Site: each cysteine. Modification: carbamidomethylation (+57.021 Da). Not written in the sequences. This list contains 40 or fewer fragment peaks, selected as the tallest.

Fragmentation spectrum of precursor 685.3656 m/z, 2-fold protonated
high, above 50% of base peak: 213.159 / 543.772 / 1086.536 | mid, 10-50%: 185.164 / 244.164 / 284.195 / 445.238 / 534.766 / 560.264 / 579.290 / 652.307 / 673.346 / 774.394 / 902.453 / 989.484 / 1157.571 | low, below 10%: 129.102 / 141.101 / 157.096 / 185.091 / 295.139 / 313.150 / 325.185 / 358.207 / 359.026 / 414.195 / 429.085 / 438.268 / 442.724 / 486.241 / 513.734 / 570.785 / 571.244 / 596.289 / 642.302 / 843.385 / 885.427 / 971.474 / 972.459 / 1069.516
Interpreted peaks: 129.102 -> y1-H2O, 157.096 -> int PS-CO, 185.091 -> int PS, 185.164 -> a2, 213.159 -> b2, 244.164 -> y2, 284.195 -> b3, 295.139 -> int PSQ-H2O, 313.150 -> int PSQ, 358.207 -> y3, 414.195 -> int PSQT, 442.724 -> y8-H2O++, 445.238 -> y4, 486.241 -> y9-H2O++, 534.766 -> y10-H2O++, 543.772 -> y10++, 560.264 -> y5, 579.290 -> y11++, 642.302 -> int PSQTLD, 673.346 -> y6, 774.394 -> y7, 885.427 -> y8-NH3, 902.453 -> y8, 971.474 -> y9-H2O, 972.459 -> y9-NH3, 989.484 -> y9, 1069.516 -> y10-NH3, 1086.536 -> y10, 1157.571 -> y11
Proposed peptides: {"VLAPSQTLDSNPK": "99%"}
Calculated mass: 1368.7249 Da | Error: -6.0 ppm | Share of listed intensity explained: 91% | Bond coverage: 10 of 12 | From protein: Protein TESPA1 (TESPA1, A2RU30) | Residues: 375-387 | Observed mass: 1368.717 Da

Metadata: The material is from Homo sapiens. Fragmentation was done with HCD.